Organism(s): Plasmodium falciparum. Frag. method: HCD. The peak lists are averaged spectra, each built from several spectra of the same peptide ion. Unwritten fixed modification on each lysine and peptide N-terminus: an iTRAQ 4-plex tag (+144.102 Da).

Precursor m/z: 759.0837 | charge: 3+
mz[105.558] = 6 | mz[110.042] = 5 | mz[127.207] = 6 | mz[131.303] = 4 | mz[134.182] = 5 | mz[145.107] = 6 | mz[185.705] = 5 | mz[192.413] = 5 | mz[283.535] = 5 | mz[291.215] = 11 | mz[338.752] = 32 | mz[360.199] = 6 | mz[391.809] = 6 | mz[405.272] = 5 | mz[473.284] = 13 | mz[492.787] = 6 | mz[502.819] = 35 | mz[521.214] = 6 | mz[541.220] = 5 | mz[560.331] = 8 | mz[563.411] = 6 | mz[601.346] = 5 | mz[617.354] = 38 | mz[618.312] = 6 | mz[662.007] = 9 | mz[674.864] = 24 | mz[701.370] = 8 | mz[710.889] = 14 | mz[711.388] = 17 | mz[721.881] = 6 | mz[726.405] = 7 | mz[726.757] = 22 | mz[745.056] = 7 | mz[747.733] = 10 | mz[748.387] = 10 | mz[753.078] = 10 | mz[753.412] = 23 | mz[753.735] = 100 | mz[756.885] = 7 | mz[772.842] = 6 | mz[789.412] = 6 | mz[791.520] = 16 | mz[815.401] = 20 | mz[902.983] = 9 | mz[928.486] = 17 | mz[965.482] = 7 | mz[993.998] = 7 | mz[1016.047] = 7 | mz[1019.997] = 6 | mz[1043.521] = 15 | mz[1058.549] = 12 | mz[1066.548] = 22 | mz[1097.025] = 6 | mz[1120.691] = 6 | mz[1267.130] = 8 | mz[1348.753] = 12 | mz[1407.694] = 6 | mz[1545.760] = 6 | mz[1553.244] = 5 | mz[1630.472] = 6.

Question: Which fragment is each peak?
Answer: 617.354 is y8 2+ | 502.819 is y6 2+ | 338.752 is y3 2+ | 753.412 is p-NH3 3+ | 815.401 is b6 | 928.486 is b7 | 791.520 is y4 | 473.284 is b3 | 291.215 is y1 | 753.078 is p-H2O 3+ | 701.370 is b5 | 560.331 is y7 2+ | 563.411 is y2 | 360.199 is b2 | 145.107 is tag ion

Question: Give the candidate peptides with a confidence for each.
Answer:
- TNLNNNLNNDNVDLKK | very high

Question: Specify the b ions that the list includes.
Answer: b2, b3, b5, b6 and b7.

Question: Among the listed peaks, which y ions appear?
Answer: y1, y2, y3, y4, y6, y7 and y8.

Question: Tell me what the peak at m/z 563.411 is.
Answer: At m/z 563.411 the ion is y2, which denotes the last 2 residues (KK), charge 1+.